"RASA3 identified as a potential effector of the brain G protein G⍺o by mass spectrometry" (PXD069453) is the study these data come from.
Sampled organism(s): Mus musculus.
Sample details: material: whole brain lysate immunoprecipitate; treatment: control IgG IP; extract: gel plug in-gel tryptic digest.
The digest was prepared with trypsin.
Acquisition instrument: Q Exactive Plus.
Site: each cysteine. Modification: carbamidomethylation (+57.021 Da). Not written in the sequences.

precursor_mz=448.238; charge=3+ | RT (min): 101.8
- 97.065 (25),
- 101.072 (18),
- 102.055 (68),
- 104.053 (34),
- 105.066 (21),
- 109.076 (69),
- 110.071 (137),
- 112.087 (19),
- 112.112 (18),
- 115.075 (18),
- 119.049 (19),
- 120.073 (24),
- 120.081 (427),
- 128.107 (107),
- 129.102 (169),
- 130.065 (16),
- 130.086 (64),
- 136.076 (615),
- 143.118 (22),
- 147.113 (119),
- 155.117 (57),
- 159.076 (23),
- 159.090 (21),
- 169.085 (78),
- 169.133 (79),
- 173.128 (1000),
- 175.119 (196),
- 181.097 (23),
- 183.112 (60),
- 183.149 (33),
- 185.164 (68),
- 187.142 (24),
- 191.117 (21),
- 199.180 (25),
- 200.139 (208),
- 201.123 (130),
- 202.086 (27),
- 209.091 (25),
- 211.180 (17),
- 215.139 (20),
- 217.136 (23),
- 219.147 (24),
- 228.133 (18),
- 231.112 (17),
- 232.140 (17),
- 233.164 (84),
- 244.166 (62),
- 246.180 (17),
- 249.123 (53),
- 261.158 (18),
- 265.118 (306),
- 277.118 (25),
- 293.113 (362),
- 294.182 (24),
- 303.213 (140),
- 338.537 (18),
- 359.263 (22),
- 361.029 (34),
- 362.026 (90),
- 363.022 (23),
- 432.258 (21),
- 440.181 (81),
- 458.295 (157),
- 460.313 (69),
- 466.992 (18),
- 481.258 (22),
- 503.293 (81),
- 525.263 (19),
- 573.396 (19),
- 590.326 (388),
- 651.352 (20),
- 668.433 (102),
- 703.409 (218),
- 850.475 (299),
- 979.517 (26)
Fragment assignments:
175.119	y1 +R
303.213	y2 +K
432.258	y3 +E
503.293	y4 +A
590.326	y5 +S
703.409	y6 +L
850.475	y7 +F
979.517	y8 +E
201.123	b2 +SI
481.258	y8-H2O^2
183.112	b2-H2O
173.128	a2
159.076	int. SA
233.164	int. FL-CO
249.123	int. EF-CO
261.158	int. FL
265.118	int. YE-CO
277.118	int. EF
293.113	int. YE
440.181	int. YEF
102.055	imm. E
112.087	imm. R-NH3
120.081	imm. F
136.076	imm. Y
Top hit: SIYEFLSAEKR, probability 0.99
Modifications: none
Elemental formula: C61H95N15O19
Calculated monoisotopic mass: 1341.6929 Da
Share of listed intensity explained: 66%
Bond coverage: 9 of 10
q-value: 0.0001
Protein: Sacsin (Sacs, Q9JLC8)
Residues: 3777-3787